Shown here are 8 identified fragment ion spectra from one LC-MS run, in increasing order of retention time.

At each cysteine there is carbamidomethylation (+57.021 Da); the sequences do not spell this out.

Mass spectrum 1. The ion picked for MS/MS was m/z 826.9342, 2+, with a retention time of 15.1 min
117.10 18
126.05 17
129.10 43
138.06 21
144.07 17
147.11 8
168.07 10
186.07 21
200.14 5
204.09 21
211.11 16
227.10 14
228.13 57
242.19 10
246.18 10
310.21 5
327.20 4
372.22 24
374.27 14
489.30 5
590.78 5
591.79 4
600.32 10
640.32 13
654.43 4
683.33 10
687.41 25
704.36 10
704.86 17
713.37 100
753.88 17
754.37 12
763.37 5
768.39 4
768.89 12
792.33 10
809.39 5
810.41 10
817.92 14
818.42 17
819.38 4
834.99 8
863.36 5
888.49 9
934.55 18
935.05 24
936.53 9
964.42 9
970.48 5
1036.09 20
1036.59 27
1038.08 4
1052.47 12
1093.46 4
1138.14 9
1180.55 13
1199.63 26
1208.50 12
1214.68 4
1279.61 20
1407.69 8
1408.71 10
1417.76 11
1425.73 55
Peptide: VQPEPVDRNEDKVK
Reliability: 99%
Ions assigned:
  129.10 y1-18
  147.11 y1
  200.14 a2
  211.11 b2-17
  227.10 PE internal
  228.13 b2
  246.18 y2
  374.27 y3
  489.30 y4
  600.32 y10^2
  704.36 y12-18^2
  704.86 y12-17^2
  713.37 y12^2
  753.88 b13^2
  768.39 y13-18^2
  768.89 y13-17^2
  817.92 precursor-18^2
  818.42 precursor-17^2
  888.49 y7
  1199.63 y10
  1407.69 b12
  1408.71 y12-17
  1425.73 y12

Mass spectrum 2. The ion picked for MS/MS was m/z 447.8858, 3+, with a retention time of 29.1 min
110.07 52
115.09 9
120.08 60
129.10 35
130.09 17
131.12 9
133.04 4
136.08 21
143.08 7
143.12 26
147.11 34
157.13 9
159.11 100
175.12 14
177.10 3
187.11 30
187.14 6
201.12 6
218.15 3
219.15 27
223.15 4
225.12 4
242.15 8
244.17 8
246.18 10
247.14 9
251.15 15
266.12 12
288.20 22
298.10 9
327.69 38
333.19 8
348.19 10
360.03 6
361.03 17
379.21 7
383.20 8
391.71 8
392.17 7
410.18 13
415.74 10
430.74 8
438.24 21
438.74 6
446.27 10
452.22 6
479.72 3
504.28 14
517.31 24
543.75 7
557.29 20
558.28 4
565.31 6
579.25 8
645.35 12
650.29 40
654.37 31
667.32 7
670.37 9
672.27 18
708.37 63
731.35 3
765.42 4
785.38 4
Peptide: HQGSFDICHIK
Reliability: 99%
Ions assigned:
  110.07 immonium H
  120.08 immonium F
  129.10 y1-18
  130.09 y1-17
  133.04 immonium C(cam)
  147.11 y1
  266.12 b2
  392.17 b4-18
  410.18 b4
  557.29 y4
  670.37 y5
  672.27 b6
  785.38 y6

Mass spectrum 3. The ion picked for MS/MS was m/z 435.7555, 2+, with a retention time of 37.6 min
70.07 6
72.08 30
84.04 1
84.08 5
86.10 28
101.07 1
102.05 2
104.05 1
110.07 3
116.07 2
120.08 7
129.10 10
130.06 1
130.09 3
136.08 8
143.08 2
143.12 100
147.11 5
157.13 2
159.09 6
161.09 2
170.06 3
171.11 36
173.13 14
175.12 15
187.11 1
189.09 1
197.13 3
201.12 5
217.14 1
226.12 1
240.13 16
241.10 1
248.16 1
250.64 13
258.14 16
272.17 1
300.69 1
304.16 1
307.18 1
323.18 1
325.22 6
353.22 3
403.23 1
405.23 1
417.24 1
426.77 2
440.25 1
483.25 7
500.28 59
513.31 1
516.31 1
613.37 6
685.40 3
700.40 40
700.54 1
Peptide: AVSLPVER
Reliability: 99%
Ions assigned:
  70.07 immonium P
  72.08 immonium V
  84.04 immonium E-18
  86.10 immonium L/I
  102.05 immonium E
  143.12 a2
  171.11 b2
  173.13 SL-28 internal
  175.12 y1
  187.11 VS internal
  197.13 PV internal
  201.12 SL internal
  240.13 b3-18
  250.64 y4^2
  258.14 b3
  304.16 y2
  307.18 y5^2
  353.22 b4-18
  403.23 y3
  483.25 y4-17
  500.28 y4
  613.37 y5
  700.40 y6

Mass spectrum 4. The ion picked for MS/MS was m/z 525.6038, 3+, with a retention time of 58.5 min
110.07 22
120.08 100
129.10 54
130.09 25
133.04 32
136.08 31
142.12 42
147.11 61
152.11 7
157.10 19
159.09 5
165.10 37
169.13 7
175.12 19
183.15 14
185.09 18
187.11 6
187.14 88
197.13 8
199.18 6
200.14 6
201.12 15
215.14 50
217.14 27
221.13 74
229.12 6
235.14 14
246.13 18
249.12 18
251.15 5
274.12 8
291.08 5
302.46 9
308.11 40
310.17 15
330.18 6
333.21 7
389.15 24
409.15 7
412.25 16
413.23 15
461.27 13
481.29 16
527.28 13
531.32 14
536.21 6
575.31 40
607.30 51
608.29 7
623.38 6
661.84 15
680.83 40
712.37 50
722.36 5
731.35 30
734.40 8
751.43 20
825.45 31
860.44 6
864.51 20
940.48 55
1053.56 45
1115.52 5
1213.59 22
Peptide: ITFCLDLHNQSVK
Reliability: 99%
Ions assigned:
  110.07 immonium H
  120.08 immonium F
  129.10 y1-18
  130.09 y1-17
  133.04 immonium C(cam)
  147.11 y1
  187.11 SV internal
  187.14 a2
  197.13 b2-18
  201.12 LD-28 internal
  215.14 b2
  221.13 TF-28 internal
  229.12 LD internal
  246.13 CL-28 internal
  249.12 TF internal
  251.15 LH internal
  274.12 CL internal
  308.11 FC internal
  333.21 y3
  389.15 CLD internal
  409.15 TFC internal
  413.23 y7^2
  461.27 y4
  527.28 y9^2
  575.31 y5
  607.30 y10^2
  680.83 y11^2
  712.37 y6
  731.35 y12^2
  825.45 y7
  940.48 y8
  1053.56 y9
  1213.59 y10

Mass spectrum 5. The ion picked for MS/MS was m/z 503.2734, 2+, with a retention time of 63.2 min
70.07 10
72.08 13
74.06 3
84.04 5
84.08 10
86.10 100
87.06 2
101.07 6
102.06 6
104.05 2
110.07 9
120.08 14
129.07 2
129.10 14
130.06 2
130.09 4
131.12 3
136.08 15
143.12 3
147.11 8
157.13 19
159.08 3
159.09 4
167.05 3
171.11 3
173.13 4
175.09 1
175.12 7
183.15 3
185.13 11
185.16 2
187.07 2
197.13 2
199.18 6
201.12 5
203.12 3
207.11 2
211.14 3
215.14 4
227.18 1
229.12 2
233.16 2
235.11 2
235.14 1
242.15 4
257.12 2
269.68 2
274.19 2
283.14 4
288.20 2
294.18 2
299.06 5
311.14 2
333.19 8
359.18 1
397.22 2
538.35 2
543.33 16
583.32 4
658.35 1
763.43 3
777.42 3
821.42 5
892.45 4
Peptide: IAYDPLWK
Reliability: 99%
Ions assigned:
  70.07 immonium P
  84.08 immonium K-17
  86.10 immonium L/I
  129.10 y1-18
  130.09 y1-17
  136.08 immonium Y
  147.11 y1
  157.13 a2
  159.09 immonium W
  183.15 PL-28 internal
  185.13 b2
  207.11 AY-28 internal
  211.14 PL internal
  235.11 AY internal
  333.19 y2
  397.22 PLW internal
  543.33 y4
  658.35 y5
  821.42 y6
  892.45 y7

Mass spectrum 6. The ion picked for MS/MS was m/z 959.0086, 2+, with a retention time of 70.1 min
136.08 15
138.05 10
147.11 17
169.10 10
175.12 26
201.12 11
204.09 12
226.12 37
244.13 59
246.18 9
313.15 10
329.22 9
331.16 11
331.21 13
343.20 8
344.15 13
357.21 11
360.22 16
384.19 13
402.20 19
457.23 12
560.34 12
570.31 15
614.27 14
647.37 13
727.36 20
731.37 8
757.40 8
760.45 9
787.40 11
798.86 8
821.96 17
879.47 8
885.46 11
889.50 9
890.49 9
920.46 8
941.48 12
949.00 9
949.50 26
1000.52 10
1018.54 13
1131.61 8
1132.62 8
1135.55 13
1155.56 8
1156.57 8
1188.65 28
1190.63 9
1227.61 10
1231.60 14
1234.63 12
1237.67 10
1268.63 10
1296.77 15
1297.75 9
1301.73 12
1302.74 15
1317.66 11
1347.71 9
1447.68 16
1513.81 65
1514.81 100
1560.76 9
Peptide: DLDLLLVNTHHSLDGVR
Reliability: 90%
Ions assigned:
  175.12 y1
  201.12 a2
  331.21 y3
  344.15 b3
  457.23 b4
  570.31 b5
  879.47 b8-17
  920.46 y8
  1135.55 y10
  1234.63 y11
  1347.71 y12
Probably co-isolated: ASDKPDLGLEELSSLNVK, charge 2, m/z 958.01; its peaks: y1 147.11, y2 246.18, y3 360.22, b4 402.20, b6 614.27, y6 647.37, b7 727.36, y7 760.45, y8 889.50, y9 1018.54, y10 1131.61, b12 1268.63, y12 1301.73, y14 1513.81

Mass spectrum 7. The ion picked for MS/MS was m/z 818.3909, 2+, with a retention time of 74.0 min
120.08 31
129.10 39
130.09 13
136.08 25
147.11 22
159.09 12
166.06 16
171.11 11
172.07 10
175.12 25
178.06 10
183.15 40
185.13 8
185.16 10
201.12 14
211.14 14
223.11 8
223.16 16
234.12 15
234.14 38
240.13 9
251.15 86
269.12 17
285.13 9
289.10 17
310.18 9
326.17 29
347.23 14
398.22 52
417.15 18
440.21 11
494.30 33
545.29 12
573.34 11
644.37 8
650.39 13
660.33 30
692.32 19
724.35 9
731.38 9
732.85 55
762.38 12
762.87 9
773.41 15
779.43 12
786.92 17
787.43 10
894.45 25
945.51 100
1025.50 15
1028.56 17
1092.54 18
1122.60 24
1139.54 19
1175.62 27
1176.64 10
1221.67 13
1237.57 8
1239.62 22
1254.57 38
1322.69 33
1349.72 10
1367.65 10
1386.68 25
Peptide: GNPLDNMDEGVFISK
Reliability: 99%
Ions assigned:
  120.08 immonium F
  129.10 y1-18
  130.09 y1-17
  147.11 y1
  172.07 b2
  234.14 y2
  269.12 b3
  326.17 PLD internal
  347.23 y3
  440.21 NPLD internal
  494.30 y4
  650.39 y6
  724.35 y13-17^2
  732.85 y13^2
  779.43 y7
  894.45 y8
  1025.50 y9
  1139.54 y10
  1254.57 y11
  1367.65 y12

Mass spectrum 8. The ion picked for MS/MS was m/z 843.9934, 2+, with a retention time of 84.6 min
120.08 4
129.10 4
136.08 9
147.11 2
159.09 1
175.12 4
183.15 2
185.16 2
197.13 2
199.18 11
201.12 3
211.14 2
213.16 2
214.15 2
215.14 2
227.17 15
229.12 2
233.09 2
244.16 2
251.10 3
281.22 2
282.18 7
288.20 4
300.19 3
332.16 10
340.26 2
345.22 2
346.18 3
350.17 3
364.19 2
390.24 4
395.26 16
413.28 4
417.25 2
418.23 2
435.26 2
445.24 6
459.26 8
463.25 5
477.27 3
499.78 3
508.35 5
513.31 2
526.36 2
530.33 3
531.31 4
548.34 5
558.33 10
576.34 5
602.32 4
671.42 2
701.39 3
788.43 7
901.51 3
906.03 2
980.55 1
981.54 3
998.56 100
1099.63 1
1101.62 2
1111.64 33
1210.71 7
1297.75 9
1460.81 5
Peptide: LLYSVLPISVANELR
Reliability: 99%
Ions assigned:
  136.08 immonium Y
  175.12 y1
  183.15 LP-28 internal
  185.16 VL-28 internal
  199.18 a2
  201.12 IS internal
  211.14 LP internal
  213.16 VL internal
  227.17 b2
  233.09 YS-18 internal
  251.10 YS internal
  282.18 SVL-18 internal
  288.20 y2
  300.19 SVL internal
  332.16 YSV-18 internal
  346.18 LYS-18 internal
  350.17 YSV internal
  364.19 LYS internal
  390.24 b3
  417.25 y3
  459.26 b4-18
  463.25 LYSV internal
  477.27 b4
  499.78 y9^2
  548.34 a5
  558.33 b5-18
  576.34 b5
  602.32 y5
  671.42 b6-18
  701.39 y6
  788.43 y7
  901.51 y8
  980.55 y9-18
  981.54 y9-17
  998.56 y9
  1111.64 y10
  1210.71 y11
  1297.75 y12
  1460.81 y13

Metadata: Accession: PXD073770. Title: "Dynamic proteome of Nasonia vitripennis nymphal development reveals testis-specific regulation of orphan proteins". Material from Nasonia vitripennis was analysed. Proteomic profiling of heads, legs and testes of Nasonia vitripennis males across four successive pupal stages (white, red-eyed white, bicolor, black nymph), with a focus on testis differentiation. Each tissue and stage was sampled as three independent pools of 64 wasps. Protease used: trypsin. Analysis was carried out on Q Exactive HF.